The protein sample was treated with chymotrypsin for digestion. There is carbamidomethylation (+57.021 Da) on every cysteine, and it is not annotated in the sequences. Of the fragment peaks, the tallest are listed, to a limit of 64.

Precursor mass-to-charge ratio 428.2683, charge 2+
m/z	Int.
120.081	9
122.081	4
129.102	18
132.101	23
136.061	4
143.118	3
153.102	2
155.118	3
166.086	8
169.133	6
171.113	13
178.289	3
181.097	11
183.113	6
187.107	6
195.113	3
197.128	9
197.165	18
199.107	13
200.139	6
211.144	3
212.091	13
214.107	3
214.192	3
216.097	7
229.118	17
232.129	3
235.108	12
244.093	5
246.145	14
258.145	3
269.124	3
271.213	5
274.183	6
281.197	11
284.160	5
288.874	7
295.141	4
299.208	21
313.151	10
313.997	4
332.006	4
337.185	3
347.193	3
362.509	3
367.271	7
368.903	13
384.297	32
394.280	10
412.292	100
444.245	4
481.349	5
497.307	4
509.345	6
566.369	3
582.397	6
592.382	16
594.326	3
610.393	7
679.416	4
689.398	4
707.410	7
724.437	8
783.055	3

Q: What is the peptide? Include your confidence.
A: KGLLPTNL
Match probability: 99%

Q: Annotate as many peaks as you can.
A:
132.101	y1+
143.118	int(GL-CO)
171.113	int(GL)
181.097	int(PT-H2O)
199.107	int(PT)
211.144	int(LP)
216.097	int(TN)
229.118	y2-NH3+
246.145	y2+
271.213	a3+
281.197	b3-H2O+
295.141	int(PTN-H2O)
299.208	b3+
313.151	int(PTN)
347.193	y3+
384.297	a4+
394.280	b4-H2O+
412.292	b4+
444.245	y4+
481.349	a5+
509.345	b5+
582.397	a6+
592.382	b6-H2O+
610.393	b6+
707.410	b7-NH3+
724.437	b7+

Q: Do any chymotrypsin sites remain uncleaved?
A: The missed-cleavage count is 1, with no cut after L3.